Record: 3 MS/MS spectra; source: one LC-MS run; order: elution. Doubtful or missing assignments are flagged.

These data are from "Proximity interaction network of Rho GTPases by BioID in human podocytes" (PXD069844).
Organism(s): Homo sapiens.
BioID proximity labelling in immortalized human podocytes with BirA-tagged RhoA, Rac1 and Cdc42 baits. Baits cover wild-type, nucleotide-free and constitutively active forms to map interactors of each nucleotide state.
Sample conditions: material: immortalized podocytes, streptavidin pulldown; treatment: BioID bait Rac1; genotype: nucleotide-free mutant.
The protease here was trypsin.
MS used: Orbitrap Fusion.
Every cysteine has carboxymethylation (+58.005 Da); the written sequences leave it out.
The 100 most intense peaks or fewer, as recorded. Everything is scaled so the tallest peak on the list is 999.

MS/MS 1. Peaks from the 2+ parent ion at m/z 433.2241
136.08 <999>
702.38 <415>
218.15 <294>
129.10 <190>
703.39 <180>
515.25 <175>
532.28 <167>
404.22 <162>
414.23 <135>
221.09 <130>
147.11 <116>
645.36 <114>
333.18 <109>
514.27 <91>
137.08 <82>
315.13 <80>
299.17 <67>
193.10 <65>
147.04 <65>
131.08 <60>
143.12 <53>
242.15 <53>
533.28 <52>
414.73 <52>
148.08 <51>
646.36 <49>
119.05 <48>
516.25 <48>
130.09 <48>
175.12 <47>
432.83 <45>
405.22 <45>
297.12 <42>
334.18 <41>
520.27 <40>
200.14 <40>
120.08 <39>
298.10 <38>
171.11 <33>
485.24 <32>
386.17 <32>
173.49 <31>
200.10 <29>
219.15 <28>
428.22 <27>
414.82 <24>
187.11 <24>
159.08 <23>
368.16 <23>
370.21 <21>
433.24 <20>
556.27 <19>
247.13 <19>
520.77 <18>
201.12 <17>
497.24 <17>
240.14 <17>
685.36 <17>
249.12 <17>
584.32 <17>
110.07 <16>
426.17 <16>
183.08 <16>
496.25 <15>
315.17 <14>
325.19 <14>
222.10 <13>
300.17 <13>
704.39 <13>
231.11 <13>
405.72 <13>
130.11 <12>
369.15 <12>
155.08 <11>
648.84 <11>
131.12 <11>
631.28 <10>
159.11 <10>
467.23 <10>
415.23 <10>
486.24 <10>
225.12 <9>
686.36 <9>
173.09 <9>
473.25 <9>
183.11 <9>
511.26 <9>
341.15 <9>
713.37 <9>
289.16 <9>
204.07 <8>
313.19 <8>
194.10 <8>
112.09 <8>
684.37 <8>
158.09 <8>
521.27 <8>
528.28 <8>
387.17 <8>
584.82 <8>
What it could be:
1. YGIQADAK (prob. 0.99)
Calculated mass: 864.4341 Da | Intensity explained: 77% | From protein: Fermitin family homolog 2 (FERMT2, Q96AC1) | Residues whose order the peaks leave open: none
Ions assigned:
| m/z | ion |
|---|---|
| 147.11 | y1 |
| 218.15 | y2 |
| 333.18 | y3 |
| 404.22 | y4 |
| 532.28 | y5 |
| 645.36 | y6 |
| 702.38 | y7 |
| 221.09 | b2 |
| 129.10 | y1-H2O |
| 130.09 | y1-NH3 |
| 200.14 | y2-H2O |
| 201.12 | y2-NH3 |
| 315.17 | y3-H2O |
| 514.27 | y5-H2O |
| 515.25 | y5-NH3 |
| 684.37 | y7-H2O |
| 685.36 | y7-NH3 |
| 631.28 | b6-NH3 |
| 193.10 | a2 |
| 143.12 | internal-GI-CO |
| 171.11 | internal-GI |
| 200.10 | internal-QA |
| 242.15 | internal-IQ |
| 299.17 | internal-GIQ |
| 313.19 | internal-IQA |
| 315.13 | internal-QAD |
| 370.21 | internal-GIQA |
| 386.17 | internal-QADA |
| 428.22 | internal-IQAD |
| 136.08 | Imm-Y |
| 130.11 | y1-H2O M+1 |
| 137.08 | Imm-Y M+1 |
| 194.10 | a2 M+1 |
| 219.15 | y2 M+1 |
| 222.10 | b2 M+1 |
| 300.17 | internal-GIQ M+1 |
| 334.18 | y3 M+1 |
| 387.17 | internal-QADA M+1 |
| 405.22 | y4 M+1 |
| 516.25 | y5-NH3 M+1 |
| 533.28 | y5 M+1 |
| 646.36 | y6 M+1 |
| 686.36 | y7-NH3 M+1 |
| 703.39 | y7 M+1 |
| 704.39 | y7 M+2 |

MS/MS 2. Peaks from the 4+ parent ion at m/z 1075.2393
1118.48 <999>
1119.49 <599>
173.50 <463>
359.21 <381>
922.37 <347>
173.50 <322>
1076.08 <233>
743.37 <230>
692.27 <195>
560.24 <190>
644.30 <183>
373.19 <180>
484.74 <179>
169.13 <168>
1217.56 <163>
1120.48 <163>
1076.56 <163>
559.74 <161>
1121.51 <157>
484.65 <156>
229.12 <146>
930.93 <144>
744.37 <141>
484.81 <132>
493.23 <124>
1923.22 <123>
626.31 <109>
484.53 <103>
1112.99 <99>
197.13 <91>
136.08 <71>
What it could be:
1. VEYTPYEEGLHSVDVTYDGSPVPSSPFQVPVTEGCDPSR (prob. 0.60)
Ions assigned:
| m/z | ion |
|---|---|
| 359.21 | y3 |
| 692.27 | y6 |
| 1118.48 | y10 |
| 559.74 | y10^2 |
| 1217.56 | y11 |
| 930.93 | y17^2 |
| 229.12 | b2 |
| 493.23 | b4 |
| 1121.51 | b20^2 |
| 169.13 | internal-PV-CO |
| 197.13 | internal-PV |
| 373.19 | internal-PFQ |
| 644.30 | internal-PSSPFQ |
| 136.08 | Imm-Y |
| 560.24 | y10^2 M+1 |
| 1119.49 | y10 M+1 |

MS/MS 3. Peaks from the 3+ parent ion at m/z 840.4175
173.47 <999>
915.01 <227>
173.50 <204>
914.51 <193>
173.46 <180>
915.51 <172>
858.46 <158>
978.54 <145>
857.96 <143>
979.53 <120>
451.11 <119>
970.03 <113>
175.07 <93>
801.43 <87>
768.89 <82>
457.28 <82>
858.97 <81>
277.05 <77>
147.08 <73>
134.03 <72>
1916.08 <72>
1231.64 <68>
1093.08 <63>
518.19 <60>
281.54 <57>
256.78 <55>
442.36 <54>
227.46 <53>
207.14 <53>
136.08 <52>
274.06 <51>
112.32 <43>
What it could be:
1. SSCDLQILDAAIVEKIEEEVEK (prob. 0.90)
Calculated mass: 2518.2360 Da | Intensity explained: 42% | From protein: 5'-3' exoribonuclease 1 (XRN1, Q8IZH2) | Residues whose order the peaks leave open: C3-D4, D9-I12, V13-K22
Ions assigned:
| m/z | ion |
|---|---|
| 1231.64 | y10 |
| 801.43 | y14^2 |
| 857.96 | y15^2 |
| 914.51 | y16^2 |
| 978.54 | y17^2 |
| 175.07 | b2 |
| 451.11 | b4 |
| 970.03 | y17-NH3^2 |
| 147.08 | a2 |
| 518.19 | internal-CDLQ |
| 858.46 | y15^2 M+1 |
| 858.97 | y15^2 M+2 |
| 915.01 | y16^2 M+1 |
| 915.51 | y16^2 M+2 |